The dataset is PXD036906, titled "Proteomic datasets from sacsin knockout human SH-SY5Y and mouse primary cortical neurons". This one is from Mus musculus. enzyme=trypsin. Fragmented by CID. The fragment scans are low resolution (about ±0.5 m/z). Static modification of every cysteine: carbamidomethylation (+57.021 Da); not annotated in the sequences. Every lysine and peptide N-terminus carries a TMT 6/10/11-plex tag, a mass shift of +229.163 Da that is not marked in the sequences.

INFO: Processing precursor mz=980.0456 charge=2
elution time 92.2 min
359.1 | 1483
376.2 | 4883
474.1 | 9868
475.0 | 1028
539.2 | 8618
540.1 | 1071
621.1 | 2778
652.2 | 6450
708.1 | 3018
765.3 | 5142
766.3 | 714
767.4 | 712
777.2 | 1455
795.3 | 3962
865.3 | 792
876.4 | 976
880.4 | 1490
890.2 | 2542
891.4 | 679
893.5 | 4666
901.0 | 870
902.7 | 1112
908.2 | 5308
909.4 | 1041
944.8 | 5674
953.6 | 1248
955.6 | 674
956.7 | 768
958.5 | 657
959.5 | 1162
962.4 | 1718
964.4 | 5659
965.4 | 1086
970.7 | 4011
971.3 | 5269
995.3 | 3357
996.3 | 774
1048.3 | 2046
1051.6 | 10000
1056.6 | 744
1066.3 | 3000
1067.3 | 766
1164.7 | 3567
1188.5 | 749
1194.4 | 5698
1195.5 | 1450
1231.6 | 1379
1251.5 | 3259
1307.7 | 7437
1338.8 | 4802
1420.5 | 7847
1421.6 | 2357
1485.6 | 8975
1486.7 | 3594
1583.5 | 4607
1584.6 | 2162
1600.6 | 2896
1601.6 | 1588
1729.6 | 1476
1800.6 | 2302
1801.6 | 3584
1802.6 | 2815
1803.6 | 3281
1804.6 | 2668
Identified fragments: 1051.6 -> y7, 474.1 -> b2, 1485.6 -> y11, 539.2 -> y2, 1420.5 -> b11, 1307.7 -> b10, 652.2 -> y3, 1194.4 -> b9, 964.4 -> y6, 908.2 -> b6, 971.3 -> precursor-H2O^2, 765.3 -> y4, 376.2 -> y1, 1338.8 -> y10, 893.5 -> y5, 1583.5 -> b12, 795.3 -> b5, 1486.7 -> y11 iso1, 1164.7 -> y8, 995.3 -> b7, 1251.5 -> y9, 708.1 -> b4, 1066.3 -> b8, 1600.6 -> y12, 621.1 -> b3, 890.2 -> b6-H2O, 1421.6 -> b11 iso1, 1584.6 -> b12 iso1, 1048.3 -> b8-H2O, 1601.6 -> y12 iso1, 359.1 -> b1, 777.2 -> b5-H2O, 1195.5 -> b9 iso1, 965.4 -> y6 iso1, 540.1 -> y2 iso1, 909.4 -> b6 iso1, 475.0 -> b2 iso1, 876.4 -> y5-NH3, 996.3 -> b7 iso1, 1067.3 -> b8 iso1, 766.3 -> y4 iso1
Peptide: EDFSSLSAQLLYK
Match confidence: 99%
Not ruled out: none
Mods: only the fixed ones
Chemical formula: C84[13C]8H145N17[15N]2O27
Theoretical neutral mass: 1958.0766 Da
Share of listed intensity explained: 79%
Bond coverage: 12 of 12
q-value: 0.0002
Protein's organism: Mus musculus
Precursor neutral mass: 1958.077 Da
Residues whose order the peaks leave open: none